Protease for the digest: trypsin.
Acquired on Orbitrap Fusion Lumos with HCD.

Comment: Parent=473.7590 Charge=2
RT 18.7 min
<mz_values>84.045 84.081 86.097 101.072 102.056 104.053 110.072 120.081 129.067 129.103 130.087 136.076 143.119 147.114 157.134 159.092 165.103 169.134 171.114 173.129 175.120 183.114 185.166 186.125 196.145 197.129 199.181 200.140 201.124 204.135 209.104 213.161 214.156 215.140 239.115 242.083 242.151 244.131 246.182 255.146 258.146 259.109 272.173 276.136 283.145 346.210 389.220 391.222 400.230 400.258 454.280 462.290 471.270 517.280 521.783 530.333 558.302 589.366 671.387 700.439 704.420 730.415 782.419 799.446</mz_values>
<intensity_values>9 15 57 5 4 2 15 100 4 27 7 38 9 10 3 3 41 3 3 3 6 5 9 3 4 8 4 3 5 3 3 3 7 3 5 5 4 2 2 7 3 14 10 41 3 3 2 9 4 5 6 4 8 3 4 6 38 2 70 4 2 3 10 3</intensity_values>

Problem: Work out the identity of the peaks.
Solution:
  175.120 y1
  272.173 y2
  400.230 y3
  471.270 y4
  558.302 y5
  671.387 y6
  799.446 y7
  276.136 b2
  389.220 b3
  255.146 y2-NH3
  782.419 y7-NH3
  391.222 y7-H2O^2
  259.109 b2-NH3
  173.129 internal LS-CO
  183.114 internal LS-H2O
  201.124 internal LS
  214.156 internal QL-CO
  242.151 internal QL
  84.045 imm(Q-NH3)
  86.097 imm(L/I)
  101.072 imm(Q)
  120.081 imm(F)

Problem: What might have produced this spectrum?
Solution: FQLSAQPR (99%)